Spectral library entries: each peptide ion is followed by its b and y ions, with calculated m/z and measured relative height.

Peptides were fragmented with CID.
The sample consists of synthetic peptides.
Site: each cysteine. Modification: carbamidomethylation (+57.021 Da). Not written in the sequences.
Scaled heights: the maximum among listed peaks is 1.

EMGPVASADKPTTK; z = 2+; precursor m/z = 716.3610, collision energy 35
248.160;0.07 y2
261.090;0.03 b2
318.112;0.02 b3
349.208;0.05 y3
415.165;0.03 b4
424.230;0.01 y8++
446.261;0.51 y4
459.748;0.05 y9++
509.282;0.03 y10++
514.233;0.11 b5
542.261;0.09 b11++
557.809;0.79 y11++
574.356;1.00 y5
585.270;0.19 b6
586.320;0.98 y12++
592.784;0.07 b12++
643.308;0.05 b13++
651.840;0.46 y13++
672.302;0.23 b7
689.383;0.35 y6
743.339;0.08 b8
760.420;0.31 y7
847.452;0.98 y8
858.366;0.31 b9
918.489;0.93 y9
986.461;0.10 b10
1017.557;0.05 y10
1083.514;0.03 b11
1114.610;0.06 y11
1171.632;0.11 y12
1184.562;0.05 b12
1285.609;0.09 b13
1302.672;0.04 y13

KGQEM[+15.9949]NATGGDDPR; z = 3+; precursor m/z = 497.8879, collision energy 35
175.119;0.03 y1
186.124;0.01 b2
194.103;0.01 y3++
222.116;0.01 b4++
251.616;0.01 y4++
272.172;1.00 y2
280.127;0.01 y5++
295.634;0.01 b5++
308.638;0.07 y6++
314.182;0.01 b3
352.655;0.02 b6++
359.162;0.08 y7++
387.199;0.03 y3
388.174;0.34 b7++
394.680;0.02 y8++
438.698;0.46 b8++
443.225;0.03 b4
451.702;0.02 y9++
467.208;0.14 b9++
495.719;0.01 b10++
502.226;0.01 y4
525.219;0.01 y10++
553.233;0.05 b11++
559.247;0.12 y5
589.741;0.02 y11++
590.260;0.03 b5
610.746;0.50 b12++
616.269;0.44 y6
653.770;0.03 y12++
659.272;0.02 b13++
682.281;0.07 y13++
704.303;0.04 b6
717.316;0.20 y7
775.340;0.07 b7
788.353;0.01 y8
876.388;0.04 b8
902.396;0.01 y9
933.409;0.01 b9
990.431;0.01 b10
1105.458;0.01 b11

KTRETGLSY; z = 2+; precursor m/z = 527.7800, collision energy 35
182.081;0.20 y1
230.150;0.01 b2
258.150;0.01 b4++
269.113;0.41 y2
308.674;0.01 b5++
337.185;0.01 b6++
382.197;0.02 y3
386.251;0.07 b3
393.727;0.44 b7++
413.209;0.02 y7++
437.243;1.00 b8++
439.219;0.02 y4
515.294;0.07 b4
540.266;0.02 y5
616.341;0.04 b5
669.309;0.01 y6
673.363;0.07 b6
786.447;0.54 b7
825.410;0.09 y7
873.479;0.10 b8
926.458;0.25 y8